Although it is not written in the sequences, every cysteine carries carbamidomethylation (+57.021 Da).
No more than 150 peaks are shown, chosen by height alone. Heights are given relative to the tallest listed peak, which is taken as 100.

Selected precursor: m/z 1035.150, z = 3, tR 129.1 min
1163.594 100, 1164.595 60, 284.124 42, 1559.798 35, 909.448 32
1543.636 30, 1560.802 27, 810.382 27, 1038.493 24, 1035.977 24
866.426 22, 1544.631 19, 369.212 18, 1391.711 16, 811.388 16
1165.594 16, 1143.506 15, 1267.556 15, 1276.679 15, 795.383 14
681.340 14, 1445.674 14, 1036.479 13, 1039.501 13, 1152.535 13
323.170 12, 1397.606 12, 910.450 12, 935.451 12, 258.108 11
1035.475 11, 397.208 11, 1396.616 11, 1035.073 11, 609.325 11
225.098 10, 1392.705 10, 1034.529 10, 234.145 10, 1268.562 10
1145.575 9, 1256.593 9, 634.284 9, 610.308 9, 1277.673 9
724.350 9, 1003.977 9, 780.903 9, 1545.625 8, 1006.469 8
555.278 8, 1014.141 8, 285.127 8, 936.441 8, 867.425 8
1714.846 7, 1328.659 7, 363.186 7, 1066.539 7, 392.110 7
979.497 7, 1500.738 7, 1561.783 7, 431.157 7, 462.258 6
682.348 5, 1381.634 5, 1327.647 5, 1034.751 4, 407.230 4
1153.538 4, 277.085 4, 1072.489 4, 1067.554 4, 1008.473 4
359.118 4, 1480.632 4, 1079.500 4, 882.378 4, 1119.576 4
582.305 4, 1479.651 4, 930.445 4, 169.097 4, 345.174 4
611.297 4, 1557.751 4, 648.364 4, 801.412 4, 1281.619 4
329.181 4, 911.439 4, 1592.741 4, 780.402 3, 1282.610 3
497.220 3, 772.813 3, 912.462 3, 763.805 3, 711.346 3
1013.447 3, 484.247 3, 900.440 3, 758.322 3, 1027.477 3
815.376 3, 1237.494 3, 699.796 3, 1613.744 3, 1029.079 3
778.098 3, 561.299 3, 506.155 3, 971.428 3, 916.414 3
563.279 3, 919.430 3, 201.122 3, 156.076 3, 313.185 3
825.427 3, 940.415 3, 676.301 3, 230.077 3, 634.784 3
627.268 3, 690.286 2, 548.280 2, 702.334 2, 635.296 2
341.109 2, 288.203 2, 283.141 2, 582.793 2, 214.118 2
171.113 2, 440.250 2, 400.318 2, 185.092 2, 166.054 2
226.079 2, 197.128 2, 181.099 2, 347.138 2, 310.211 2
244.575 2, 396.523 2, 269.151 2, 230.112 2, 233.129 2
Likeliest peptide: KSHCIAEVENDEMPADLPSLAADFVESK at M+1
How sure: 80%
Other candidates: KSHCIAEVEN[Deamidated]DEMPADLPSLAADFVESK (10%)
A deamidated peptide is hard to tell from a heavier isotope of the unmodified one.
Taxon: Homo sapiens
Observed mass: 3102.428 Da (M+1 peak)
Assignments, assuming the first: 234.145 y2 | 258.108 int AAD | 284.124 int PAD | 285.127 int PAD iso1 | 341.109 int END-H2O | 345.174 y3-H2O | 359.118 int END | 363.186 y3 | 369.212 int PSLA | 397.208 int PADL | 440.250 int PSLAA | 462.258 y4 | 555.278 int PSLAAD | 582.305 y11 2+ | 609.325 y5 | 724.350 y6 | 780.402 y15 2+ | 780.903 y15 2+ iso1 | 795.383 y7 | 866.426 y8 | 867.425 y8 iso1 | 979.497 y9 | 1066.539 y10 | 1145.575 y11-H2O | 1163.594 y11 | 1164.595 y11 iso1 | 1165.594 y11 iso2 | 1276.679 y12 | 1277.673 y12 iso1 | 1391.711 y13 | 1392.705 y13 iso1 | 1543.636 b13 | 1544.631 b13 iso1 | 1545.625 b13 iso2 | 1559.798 y15 | 1560.802 y15 iso1

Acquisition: Derived from Homo sapiens. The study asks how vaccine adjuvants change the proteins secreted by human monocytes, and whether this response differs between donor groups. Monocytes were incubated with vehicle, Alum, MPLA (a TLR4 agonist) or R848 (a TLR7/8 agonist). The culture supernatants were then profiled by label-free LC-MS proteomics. Sample details: material: monocyte culture supernatant (secretome); method: SDS-PAGE in-gel digest, nanoLC-MS/MS Q Exactive HCD, label-free. The fragmentation method was HCD.